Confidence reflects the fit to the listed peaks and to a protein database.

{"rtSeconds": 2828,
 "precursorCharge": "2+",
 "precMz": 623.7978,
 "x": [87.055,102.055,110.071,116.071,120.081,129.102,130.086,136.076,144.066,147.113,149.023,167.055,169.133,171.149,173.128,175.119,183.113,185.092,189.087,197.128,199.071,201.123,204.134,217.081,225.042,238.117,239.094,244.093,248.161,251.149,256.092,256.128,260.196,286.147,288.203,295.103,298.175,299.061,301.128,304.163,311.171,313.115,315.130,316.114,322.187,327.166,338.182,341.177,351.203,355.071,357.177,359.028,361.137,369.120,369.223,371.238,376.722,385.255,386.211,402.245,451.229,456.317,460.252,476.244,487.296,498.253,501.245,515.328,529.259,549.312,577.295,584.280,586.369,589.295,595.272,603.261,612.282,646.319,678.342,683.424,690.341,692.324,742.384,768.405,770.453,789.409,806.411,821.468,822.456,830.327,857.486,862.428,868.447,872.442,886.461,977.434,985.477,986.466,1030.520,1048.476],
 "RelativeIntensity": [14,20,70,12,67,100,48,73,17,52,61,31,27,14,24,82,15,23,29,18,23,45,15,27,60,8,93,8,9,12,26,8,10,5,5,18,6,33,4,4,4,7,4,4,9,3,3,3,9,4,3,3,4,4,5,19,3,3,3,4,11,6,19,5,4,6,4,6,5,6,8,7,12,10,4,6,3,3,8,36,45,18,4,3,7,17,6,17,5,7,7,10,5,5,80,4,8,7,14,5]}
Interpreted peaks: 175.119 -> y1 | 886.461 -> y8 | 690.341 -> y6 | 189.087 -> a2 | 217.081 -> b2 | 256.092 -> b3-H2O | 199.071 -> b2-H2O | 102.055 -> Imm-E | 460.252 -> y4 | 789.409 -> y7 | 1030.520 -> y10 | 589.295 -> y5 | 498.253 -> internal-PVTEA | 298.175 -> internal-PVT | 868.447 -> y8-H2O | 361.137 -> b4
Proposed peptide: DTGSPVTEAVDR
Confidence in the match: high
Modifications: none | Monoisotopic mass: 1245.5837 Da | Mass error: -2.1 ppm | Protein's organism: Schistosoma mansoni | Residues the ladder does not order: D1-T2, G3-S4, A9-D11

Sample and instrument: The sample analysed here came from Schistosoma mansoni. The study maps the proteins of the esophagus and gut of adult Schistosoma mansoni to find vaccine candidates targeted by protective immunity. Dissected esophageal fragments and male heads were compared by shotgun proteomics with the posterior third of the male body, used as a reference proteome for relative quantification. The peptides result from digestion with trypsin.